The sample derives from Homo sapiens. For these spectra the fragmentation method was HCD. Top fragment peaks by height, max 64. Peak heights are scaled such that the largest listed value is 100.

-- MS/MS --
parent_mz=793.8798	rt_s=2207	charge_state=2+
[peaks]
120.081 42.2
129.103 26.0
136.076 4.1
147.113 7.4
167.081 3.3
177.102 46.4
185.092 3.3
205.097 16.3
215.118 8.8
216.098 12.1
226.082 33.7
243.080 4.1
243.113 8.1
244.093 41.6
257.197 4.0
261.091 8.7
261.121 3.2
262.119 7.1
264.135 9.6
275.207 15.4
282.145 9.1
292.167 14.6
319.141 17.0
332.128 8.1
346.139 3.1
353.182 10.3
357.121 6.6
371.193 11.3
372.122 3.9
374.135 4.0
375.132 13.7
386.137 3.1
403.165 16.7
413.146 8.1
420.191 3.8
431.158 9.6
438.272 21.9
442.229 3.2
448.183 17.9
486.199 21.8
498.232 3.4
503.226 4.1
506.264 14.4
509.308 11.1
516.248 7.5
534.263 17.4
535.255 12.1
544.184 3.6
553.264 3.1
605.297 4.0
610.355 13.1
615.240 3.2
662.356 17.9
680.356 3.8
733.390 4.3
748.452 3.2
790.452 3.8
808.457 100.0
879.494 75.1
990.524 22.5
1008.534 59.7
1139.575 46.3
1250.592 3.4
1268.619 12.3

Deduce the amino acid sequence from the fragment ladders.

Charge 2+ and m/z 793.8798 put the neutral mass of the precursor at 1585.745 Da.

y series read C-terminus first; origin at water plus a proton (19.018):
y1 147.113: +128.095 = K
y2 275.207: +128.094 = K
y3 438.272: +163.065 = Y
y4 509.308: +71.036 = A
y5 610.355: +101.047 = T
y7 808.457: +198.102 = a gap that may be P + T (this step gives no order)
y8 879.494: +71.037 = A
y9 1008.534: +129.040 = E
y10 1139.575: +131.041 = M
y11 1268.619: +129.044 = E
What remains between the final y ion and the whole peptide (MH+)? 318.13 = a stretch of undetermined residues

From a start of one proton (1.007), the b ions read from the N-terminal end:
b2 205.097: +204.090 = a gap that may be F + G (this step gives no order)
b3 319.141: +114.044 = N
b4 448.183: +129.042 = E

What the steps support is [204.090]NEMEA[198.102]TAYKK; they leave the rest open.

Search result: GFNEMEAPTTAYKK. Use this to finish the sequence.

204.090 = GF (calculated 204.090)
198.102 = PT (calculated 198.100)
Its calculated mass is 1585.745 Da, and the precursor gives 1585.745.

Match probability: 99%
Explained peaks: y1 147.11, y2 275.21, y3 438.27, y4 509.31, y5 610.36, y7 808.46, y8 879.49, y9 1008.53, y10 1139.58, y11 1268.62, b2 205.10, b3 319.14, b4 448.18, y1-H2O 129.10, y2-H2O 257.20, y7-H2O 790.45, y9-H2O 990.52, b4-NH3 431.16, a2 177.10, a4 420.19, internal-NE-CO 216.10, internal-NE-H2O 226.08, internal-EM-H2O 243.08, internal-NE 244.09, internal-EM 261.09, internal-FN 262.12, internal-YK 292.17, internal-MEA 332.13, internal-NEM-H2O 357.12, internal-APTT 371.19, internal-NEM 375.13, immonium F 120.08, immonium Y 136.08